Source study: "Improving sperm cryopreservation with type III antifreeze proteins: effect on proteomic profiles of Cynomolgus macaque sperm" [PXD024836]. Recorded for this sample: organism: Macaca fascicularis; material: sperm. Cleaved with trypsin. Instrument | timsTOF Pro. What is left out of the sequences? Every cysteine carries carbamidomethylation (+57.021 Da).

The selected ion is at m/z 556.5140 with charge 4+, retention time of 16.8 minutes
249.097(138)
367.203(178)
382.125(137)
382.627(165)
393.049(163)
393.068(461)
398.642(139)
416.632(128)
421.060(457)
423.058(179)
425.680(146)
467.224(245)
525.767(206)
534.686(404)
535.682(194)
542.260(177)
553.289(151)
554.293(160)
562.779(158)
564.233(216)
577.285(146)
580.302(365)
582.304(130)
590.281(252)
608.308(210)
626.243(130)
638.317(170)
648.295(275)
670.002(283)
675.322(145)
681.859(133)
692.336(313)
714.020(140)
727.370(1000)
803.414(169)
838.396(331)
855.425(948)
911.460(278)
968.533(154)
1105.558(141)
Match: SEGQTDKDKEHIQFLYER
Confidence in the match: 0.99
Precursor mass error: -15.0 ppm
Matched intensity: 39%
Cleavages seen: 9 of 17
Annotation: {"y3": 467.224, "y4": 580.302, "y5": 727.370, "y6": 855.425, "y7": 968.533, "y8": 1105.558, "y8²⁺": 553.289, "y10²⁺": 681.859, "y12²⁺": 803.414, "y14²⁺": 911.460, "y6-NH3": 838.396}